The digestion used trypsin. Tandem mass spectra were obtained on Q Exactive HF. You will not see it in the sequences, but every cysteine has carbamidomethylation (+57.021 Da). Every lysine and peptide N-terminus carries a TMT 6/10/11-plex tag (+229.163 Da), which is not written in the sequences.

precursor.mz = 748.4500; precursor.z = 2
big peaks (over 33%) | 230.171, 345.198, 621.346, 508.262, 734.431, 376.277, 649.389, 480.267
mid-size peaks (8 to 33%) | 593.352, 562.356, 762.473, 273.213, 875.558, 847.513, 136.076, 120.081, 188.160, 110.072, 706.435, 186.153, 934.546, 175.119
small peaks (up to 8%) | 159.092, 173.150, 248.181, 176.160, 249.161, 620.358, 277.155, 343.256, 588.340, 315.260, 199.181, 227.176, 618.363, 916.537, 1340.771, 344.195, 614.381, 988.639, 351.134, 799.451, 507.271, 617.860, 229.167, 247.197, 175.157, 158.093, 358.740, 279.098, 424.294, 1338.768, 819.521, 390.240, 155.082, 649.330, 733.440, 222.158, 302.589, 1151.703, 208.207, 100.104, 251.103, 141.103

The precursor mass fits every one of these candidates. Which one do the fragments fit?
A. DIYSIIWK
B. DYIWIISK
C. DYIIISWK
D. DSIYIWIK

Which one? C, DYIIISWK.

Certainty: 99%
Explained peaks: 136.076 [imm. Y], 159.092 [imm. W], 199.181 [int II-CO], 227.176 [int II], 230.171 [intact tag], 249.161 [int YI-CO], 277.155 [int YI], 345.198 [b1], 376.277 [y1], 390.240 [int YII], 480.267 [a2], 508.262 [b2], 562.356 [y2], 593.352 [a3], 621.346 [b3], 649.389 [y3], 706.435 [a4], 734.431 [b4], 762.473 [y4], 819.521 [a5], 847.513 [b5], 875.558 [y5], 916.537 [b6-H2O], 934.546 [b6], 988.639 [y6], 1151.703 [y7]